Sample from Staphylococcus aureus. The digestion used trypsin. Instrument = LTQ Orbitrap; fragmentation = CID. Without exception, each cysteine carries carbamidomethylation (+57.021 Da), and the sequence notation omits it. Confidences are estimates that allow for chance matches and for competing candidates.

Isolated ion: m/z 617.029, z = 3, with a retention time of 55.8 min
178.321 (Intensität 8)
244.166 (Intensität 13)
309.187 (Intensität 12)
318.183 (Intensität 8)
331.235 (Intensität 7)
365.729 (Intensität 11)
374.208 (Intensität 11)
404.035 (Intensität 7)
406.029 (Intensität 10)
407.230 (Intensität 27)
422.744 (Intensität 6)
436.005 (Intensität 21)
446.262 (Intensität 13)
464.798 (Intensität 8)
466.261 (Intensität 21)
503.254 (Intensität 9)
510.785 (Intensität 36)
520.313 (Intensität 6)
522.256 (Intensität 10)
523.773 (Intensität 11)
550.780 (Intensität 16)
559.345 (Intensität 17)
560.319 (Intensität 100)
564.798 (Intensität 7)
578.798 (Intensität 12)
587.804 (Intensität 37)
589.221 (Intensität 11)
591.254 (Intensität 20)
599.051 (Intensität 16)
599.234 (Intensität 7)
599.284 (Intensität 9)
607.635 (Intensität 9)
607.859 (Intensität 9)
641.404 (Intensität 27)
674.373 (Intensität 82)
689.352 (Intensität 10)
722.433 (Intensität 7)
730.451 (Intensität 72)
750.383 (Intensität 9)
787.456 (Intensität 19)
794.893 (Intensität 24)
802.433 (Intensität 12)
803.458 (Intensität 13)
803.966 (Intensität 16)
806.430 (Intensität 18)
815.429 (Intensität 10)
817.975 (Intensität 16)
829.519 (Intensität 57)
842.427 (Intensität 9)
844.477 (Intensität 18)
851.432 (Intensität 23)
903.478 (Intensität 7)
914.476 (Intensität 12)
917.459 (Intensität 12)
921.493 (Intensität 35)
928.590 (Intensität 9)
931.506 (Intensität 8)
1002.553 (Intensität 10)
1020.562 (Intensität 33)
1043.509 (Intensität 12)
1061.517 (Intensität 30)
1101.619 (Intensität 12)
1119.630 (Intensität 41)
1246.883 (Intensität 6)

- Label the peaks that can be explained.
  y2 = 244.166; y5++ = 309.187; y6++ = 365.729; int(PIY) = 374.208; y3 = 407.230; y8++ = 464.798; y4 = 520.313; y6 = 730.451; y14++ = 817.975; y7 = 829.519; b8-H2O = 903.478; b8 = 921.493; y8 = 928.590; b9-H2O = 1002.553; b9 = 1020.562; b10-H2O = 1101.619; b10 = 1119.630

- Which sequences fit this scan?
  ITLSTLYEVVLPIYPK (99%)

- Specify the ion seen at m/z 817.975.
  m/z 817.975 is labelled y14++, which refers to the last 14 residues (LSTLYEVVLPIYPK), charge 2+.

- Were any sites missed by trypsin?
  No, none.

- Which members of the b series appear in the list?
  b8, b9 and b10.